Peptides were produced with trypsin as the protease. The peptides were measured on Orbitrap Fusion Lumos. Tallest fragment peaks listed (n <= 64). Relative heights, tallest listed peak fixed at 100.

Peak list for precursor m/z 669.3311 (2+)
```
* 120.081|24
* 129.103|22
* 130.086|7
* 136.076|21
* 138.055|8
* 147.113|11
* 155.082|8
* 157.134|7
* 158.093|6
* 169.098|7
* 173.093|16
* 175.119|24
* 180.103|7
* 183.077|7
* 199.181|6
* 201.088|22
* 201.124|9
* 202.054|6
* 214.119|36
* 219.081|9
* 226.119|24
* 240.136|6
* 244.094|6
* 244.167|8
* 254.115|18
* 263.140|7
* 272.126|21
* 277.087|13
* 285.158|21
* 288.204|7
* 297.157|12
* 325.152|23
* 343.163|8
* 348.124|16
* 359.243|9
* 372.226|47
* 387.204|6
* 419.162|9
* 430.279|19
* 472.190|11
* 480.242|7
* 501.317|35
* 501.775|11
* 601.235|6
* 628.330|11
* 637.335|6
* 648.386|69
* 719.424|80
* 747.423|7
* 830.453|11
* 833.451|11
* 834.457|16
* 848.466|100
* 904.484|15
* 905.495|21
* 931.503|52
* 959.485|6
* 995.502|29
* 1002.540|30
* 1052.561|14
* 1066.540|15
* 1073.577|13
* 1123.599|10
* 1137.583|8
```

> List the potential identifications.
  EAAAM[Oxidation]EAFAAALR (confidence 0.99)

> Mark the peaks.
mz,ion
175.119,y1
288.204,y2
359.243,y3
430.279,y4
501.317,y5
648.386,y6
719.424,y7
848.466,y8
995.502,y9
1066.540,y10
1137.583,y11
201.088,b2
272.126,b3
343.163,b4
158.093,y1-NH3
830.453,y8-H2O
931.503,y9-CH4SO
1002.540,y10-CH4SO
1073.577,y11-CH4SO
183.077,b2-H2O
254.115,b3-H2O
325.152,b4-H2O
472.190,b5-H2O
601.235,b6-H2O
173.093,a2
637.335,p-CH4SO^2+
214.119,AAA internal
219.081,AM[Oxidation] internal
277.087,M[Oxidation]E internal
348.124,AM[Oxidation]E internal
419.162,AAM[Oxidation]E internal
120.081,imm. F

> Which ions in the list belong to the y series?
y1, y2, y3, y4, y5, y6, y7, y8, y9, y10 and y11.

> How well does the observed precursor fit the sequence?
Theoretical m/z 669.3295; mass error +2.3 ppm.

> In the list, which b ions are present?
b2, b3 and b4.